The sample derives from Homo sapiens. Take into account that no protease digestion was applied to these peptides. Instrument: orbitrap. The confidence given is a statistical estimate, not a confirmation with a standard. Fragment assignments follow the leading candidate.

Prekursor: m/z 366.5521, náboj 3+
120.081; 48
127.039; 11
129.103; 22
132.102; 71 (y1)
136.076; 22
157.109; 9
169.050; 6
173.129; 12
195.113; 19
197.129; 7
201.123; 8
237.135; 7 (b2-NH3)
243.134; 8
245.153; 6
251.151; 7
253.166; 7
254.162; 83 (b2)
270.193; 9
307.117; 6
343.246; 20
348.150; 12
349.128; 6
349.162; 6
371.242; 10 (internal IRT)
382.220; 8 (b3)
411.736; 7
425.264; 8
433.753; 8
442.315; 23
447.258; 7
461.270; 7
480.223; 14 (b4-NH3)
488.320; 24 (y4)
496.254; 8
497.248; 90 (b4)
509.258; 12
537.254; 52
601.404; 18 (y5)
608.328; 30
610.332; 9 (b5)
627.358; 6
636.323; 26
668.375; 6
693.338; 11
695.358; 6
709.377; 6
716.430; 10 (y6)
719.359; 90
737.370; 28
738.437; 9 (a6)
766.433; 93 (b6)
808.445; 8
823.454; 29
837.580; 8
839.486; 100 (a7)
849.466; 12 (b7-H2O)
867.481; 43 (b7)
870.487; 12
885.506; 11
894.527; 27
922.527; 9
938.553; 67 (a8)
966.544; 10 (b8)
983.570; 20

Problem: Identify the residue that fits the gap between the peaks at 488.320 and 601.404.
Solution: Observed 113.084, residue mass 113.084, matched to leucine or isoleucine (L/I).

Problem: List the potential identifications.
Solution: {"RPQDIRTVL": "high"}

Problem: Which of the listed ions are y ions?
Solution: y1, y4, y5 and y6.

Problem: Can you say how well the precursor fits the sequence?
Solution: The mass error is -0.7 ppm, as the calculated m/z is 366.5524.

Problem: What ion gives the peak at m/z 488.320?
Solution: m/z 488.320 is identified as y4, representing the last 4 residues (RTVL), charge 1+.

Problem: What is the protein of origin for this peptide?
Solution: Semaphorin-4F (SEMA4F, O95754), residues 346 to 354.